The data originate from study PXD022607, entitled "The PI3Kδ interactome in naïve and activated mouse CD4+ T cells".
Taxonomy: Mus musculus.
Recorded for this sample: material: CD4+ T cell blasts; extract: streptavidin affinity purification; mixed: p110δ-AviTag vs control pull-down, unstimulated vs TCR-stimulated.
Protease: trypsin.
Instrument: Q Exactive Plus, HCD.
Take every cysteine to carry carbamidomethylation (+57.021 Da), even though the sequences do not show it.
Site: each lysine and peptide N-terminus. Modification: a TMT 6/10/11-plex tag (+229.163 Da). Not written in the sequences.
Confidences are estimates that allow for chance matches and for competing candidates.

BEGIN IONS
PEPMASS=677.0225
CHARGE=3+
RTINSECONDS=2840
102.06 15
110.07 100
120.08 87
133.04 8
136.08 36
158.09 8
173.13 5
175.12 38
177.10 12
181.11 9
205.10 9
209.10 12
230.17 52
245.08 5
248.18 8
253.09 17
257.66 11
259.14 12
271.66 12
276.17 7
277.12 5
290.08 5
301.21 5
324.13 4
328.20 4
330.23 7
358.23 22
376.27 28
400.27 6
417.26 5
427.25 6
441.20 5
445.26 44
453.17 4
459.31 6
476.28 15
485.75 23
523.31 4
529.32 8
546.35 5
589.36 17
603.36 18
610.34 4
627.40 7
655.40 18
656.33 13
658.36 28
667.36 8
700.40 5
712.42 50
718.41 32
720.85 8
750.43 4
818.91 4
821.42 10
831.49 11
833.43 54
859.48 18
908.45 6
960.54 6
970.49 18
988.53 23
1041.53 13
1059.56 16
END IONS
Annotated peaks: 102.06: immonium E, 110.07: immonium H, 120.08: immonium F, 158.09: y1-17, 175.12: y1, 177.10: internal GF-28, 181.11: internal AH-28, 205.10: internal GF, 209.10: internal AH, 230.17: cleaved tag, 245.08: internal DE, 253.09: internal HD, 259.14: y2-17, 276.17: y2, 277.12: internal FE, 324.13: internal AHD, 330.23: a1, 358.23: b1, 417.26: a2, 427.25: b2-18, 445.26: b2, 453.17: internal EAHD, 476.28: y4, 485.75: y8(2+), 589.36: y5, 627.40: a4, 655.40: b4, 656.33: b10(2+), 700.40: y6-18, 712.42: b5, 718.41: y6, 720.85: b11(2+), 818.91: b13-18(2+), 831.49: a6, 833.43: y7, 859.48: b6, 960.54: a7, 970.49: y8, 988.53: b7, 1041.53: y9, 1059.56: b8
Sequence: QSPLGFEAHDEITVTR
P(correct): 99%
Competing matches: none
Elemental formula: C86[13C]4H142N23[15N]O29
Calculated mass: 2028.0479 Da
Intensity explained: 78%
Backbone bonds with an ion: 13 of 15
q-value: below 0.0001
Taxon: Mus musculus
Order taken from the database: P3-L4, T13-V14